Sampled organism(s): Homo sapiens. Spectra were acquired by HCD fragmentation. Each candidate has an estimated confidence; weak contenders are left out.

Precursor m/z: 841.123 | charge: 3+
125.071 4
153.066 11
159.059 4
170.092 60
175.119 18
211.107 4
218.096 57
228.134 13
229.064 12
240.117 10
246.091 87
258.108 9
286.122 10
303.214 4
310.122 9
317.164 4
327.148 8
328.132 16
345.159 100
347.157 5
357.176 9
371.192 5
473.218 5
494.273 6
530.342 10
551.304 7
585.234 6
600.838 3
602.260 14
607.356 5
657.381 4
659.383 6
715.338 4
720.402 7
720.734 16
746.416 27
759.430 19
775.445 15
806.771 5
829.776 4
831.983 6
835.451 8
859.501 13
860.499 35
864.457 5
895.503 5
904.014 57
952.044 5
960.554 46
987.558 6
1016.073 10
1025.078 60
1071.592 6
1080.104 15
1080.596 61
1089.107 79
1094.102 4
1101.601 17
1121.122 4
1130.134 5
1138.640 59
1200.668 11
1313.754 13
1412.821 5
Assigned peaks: y1 at 175.12, y2 at 303.21, y4 at 530.34, y5 at 659.38, y6 at 746.42, y7 at 859.50, y8 at 987.56, y9 at 1101.60, y9 2+ at 551.30, y10 at 1200.67, y10 2+ at 600.84, y11 at 1313.75, y11 2+ at 657.38, y12 at 1412.82, y13 2+ at 775.45, y14 2+ at 831.98, y15 2+ at 860.50, y16 2+ at 904.01, y17 2+ at 960.55, y18 2+ at 1025.08, y19 2+ at 1089.11, y20 2+ at 1138.64, y20 3+ at 759.43, b2 at 246.09, b3 at 345.16, b4 at 473.22, b5 at 602.26, b6 at 715.34, y16-NH3 2+ at 895.50, y17-NH3 2+ at 952.04, y18-H2O 2+ at 1016.07, y19-H2O 2+ at 1080.10, y19-NH3 2+ at 1080.60, y20-NH3 2+ at 1130.13, b2-NH3 at 229.06, b3-H2O at 327.15, b3-NH3 at 328.13, b5-NH3 at 585.23, a2 at 218.10, a3 at 317.16, precursor-NH3 3+ at 835.45, int(VQ) at 228.13, int(QE) at 258.11, int(VQE) at 357.18, int(QEL) at 371.19
Putative peptide: NMVQELSGLHVLVNQLSENLKR
Confidence in the match: high, 99%
Modified residues: none; Elemental formula: C108H185N33O34S; Share of listed intensity explained: 85%; Cleavages seen: 19 of 21; Source protein: Thrombospondin-2 (THBS2, P35442); Position in protein: 275-296; Taxon: Homo sapiens